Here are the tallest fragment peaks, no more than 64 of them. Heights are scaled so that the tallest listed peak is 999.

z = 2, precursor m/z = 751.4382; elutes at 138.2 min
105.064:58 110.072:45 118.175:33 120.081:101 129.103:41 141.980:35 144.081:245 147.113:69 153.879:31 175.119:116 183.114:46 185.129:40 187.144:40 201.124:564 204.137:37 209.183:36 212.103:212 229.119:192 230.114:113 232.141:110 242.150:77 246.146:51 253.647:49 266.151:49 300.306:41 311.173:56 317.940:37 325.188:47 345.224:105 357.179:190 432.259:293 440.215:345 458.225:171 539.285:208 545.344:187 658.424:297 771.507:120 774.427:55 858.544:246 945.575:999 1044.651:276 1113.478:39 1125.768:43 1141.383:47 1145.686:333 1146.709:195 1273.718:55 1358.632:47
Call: DIQTVSSILISIGR, probability 99%
PTMs: none
Explained intensity: 76%
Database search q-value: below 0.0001
Source protein: Synaptonemal complex protein 2 (Sycp2, Q9CUU3)
Residues: 62-75
Species: Mus musculus
Observed mass: 1500.862 Da
Marked peaks:
175.119,y1
201.124,a2
212.103,QT-H2O internal
229.119,b2
230.114,QT internal
232.141,y2
242.150,IQ internal
345.224,y3
357.179,b3
432.259,y4
440.215,b4-H2O
458.225,b4
539.285,b5-H2O
545.344,y5
658.424,y6
771.507,y7
858.544,y8
945.575,y9
1044.651,y10
1145.686,y11

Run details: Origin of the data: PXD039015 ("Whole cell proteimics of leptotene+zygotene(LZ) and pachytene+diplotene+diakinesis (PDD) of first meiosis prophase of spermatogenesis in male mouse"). The sample was sourced from Mus musculus. Peptides were generated by digestion with trypsin. The instrument was Q Exactive Plus, and the fragmentation method was HCD.